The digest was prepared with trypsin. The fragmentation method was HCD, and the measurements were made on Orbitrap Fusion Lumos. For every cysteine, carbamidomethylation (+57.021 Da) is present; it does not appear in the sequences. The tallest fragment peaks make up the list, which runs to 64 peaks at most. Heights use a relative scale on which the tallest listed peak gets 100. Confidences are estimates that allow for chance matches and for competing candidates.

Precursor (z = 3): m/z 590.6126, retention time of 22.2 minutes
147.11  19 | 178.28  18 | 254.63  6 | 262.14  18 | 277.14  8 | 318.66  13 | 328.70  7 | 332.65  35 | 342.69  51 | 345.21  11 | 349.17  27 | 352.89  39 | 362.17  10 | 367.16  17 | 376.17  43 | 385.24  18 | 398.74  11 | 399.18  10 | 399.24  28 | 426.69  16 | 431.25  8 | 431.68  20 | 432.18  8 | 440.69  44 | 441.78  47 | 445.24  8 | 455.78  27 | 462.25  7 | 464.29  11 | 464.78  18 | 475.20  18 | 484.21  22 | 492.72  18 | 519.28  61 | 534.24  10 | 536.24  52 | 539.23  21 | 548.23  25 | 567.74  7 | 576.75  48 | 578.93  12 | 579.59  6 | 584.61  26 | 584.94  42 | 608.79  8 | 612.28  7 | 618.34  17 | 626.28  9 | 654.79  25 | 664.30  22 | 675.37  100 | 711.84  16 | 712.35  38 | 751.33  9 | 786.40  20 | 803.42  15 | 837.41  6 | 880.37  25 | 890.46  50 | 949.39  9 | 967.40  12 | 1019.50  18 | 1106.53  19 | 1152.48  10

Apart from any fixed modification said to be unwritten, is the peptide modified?
Yes. Modification entry: cyclisation to pyroglutamate on the N-terminus.

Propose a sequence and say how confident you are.
[Gln->pyro-Glu]-QMRHQSESQGVGLSDK
Reliability: 99%

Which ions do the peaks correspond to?
mz,ion
675.37,y7+
519.28,y5+
536.24,b4+
890.46,y9+
576.75,b10++
440.69,b7++
376.17,b6++
584.94,precursor-NH3+++
332.65,b5++
349.17,y3+
584.61,precursor-H2O+++
548.23,b9++
880.37,b7+
654.79,b12++
484.21,b8++
664.30,b5+
539.23,b9-H2O++
786.40,y8-NH3+
431.68,b7-H2O++
147.11,y1+
1106.53,y11+
1019.50,y10+
475.20,b8-H2O++
262.14,y2+
367.16,b6-H2O++
618.34,y6+
803.42,y8+
967.40,b8+
399.18,b3+
1152.48,b10+
626.28,b11++
949.39,b8-H2O+
751.33,b6+
608.79,y12-H2O++
432.18,b7-NH3++
462.25,y4+
567.74,b10-H2O++

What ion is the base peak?
m/z 675.37 represents y7+, namely the last 7 residues (GVGLSDK), charge 1+.

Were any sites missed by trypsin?
Yes; the enzyme missed 1, after R3.

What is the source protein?
Breast cancer type 1 susceptibility protein (BRCA1, P38398, Homo sapiens), residues 1323 to 1338.